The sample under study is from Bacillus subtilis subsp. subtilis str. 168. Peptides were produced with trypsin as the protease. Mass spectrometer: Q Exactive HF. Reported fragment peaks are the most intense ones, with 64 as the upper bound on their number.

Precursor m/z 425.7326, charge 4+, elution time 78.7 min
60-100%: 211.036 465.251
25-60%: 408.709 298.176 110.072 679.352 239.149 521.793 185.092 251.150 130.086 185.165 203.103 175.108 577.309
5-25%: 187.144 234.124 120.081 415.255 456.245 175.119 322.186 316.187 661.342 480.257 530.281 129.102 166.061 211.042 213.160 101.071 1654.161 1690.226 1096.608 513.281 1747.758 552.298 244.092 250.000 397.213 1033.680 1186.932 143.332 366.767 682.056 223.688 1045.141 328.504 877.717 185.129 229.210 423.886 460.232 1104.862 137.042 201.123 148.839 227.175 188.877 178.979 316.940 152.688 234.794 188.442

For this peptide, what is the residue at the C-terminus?
Arginine (R)

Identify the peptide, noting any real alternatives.
TTLVDQLLHQAGTFR - 0.99

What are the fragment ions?
| m/z | ion |
|---|---|
| 101.071 | imm(Q) |
| 110.072 | imm(H) |
| 120.081 | imm(F) |
| 175.108 | a2 |
| 175.119 | y1 |
| 185.092 | b2-18 |
| 185.165 | internal LV-28 |
| 203.103 | b2 |
| 213.160 | internal LV |
| 227.175 | internal LL |
| 244.092 | internal DQ |
| 251.150 | internal LH |
| 298.176 | b3-18 |
| 316.187 | b3 |
| 322.186 | y2 |
| 408.709 | y7^2 |
| 415.255 | b4 |
| 456.245 | y8-18^2 |
| 465.251 | y8^2 |
| 480.257 | y4 |
| 513.281 | y9-17^2 |
| 521.793 | y9^2 |
| 530.281 | b5 |
| 577.309 | y10-17^2 |
| 661.342 | y6-18 |
| 679.352 | y6 |

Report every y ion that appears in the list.
y1, y2, y4, y6, y7, y8 and y9.